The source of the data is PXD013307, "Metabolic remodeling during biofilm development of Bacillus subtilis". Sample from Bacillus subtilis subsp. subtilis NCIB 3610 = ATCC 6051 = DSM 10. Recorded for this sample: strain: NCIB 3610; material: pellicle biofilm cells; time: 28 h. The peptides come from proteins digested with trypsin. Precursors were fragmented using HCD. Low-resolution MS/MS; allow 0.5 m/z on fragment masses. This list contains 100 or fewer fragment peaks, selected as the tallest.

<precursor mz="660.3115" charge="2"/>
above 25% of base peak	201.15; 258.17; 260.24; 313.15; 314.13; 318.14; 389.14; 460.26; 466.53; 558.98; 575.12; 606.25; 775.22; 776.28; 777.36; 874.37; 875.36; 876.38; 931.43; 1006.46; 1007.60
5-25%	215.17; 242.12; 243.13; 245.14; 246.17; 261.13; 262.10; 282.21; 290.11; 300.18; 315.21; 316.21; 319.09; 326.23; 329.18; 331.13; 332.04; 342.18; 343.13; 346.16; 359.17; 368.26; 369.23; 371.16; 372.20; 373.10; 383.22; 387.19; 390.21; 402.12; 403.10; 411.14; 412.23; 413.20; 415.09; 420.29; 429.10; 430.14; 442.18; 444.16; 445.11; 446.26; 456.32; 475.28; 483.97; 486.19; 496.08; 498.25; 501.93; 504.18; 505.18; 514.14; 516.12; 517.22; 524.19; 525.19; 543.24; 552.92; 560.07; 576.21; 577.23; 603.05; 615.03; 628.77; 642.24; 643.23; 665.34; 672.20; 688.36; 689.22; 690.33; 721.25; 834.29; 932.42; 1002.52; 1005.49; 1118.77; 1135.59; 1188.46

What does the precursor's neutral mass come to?
Result 1318.608 Da; calc: (m/z − 1.00728) × 2.

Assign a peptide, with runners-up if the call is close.
MGEAPIDWC[Carbamidomethyl]IK
Estimated confidence: 0.99

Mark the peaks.
242.12 -> y2-18, 260.24 -> y2, 290.11 -> a3, 300.18 -> b3-18, 318.14 -> b3, 371.16 -> b4-18, 389.14 -> b4, 390.21 -> b4 isotope, 420.29 -> y3, 466.53 -> y7^2+, 486.19 -> b5, 501.93 -> y8^2+, 606.25 -> y4, 721.25 -> y5, 931.43 -> y7, 932.42 -> y7 isotope, 1002.52 -> y8, 1188.46 -> y10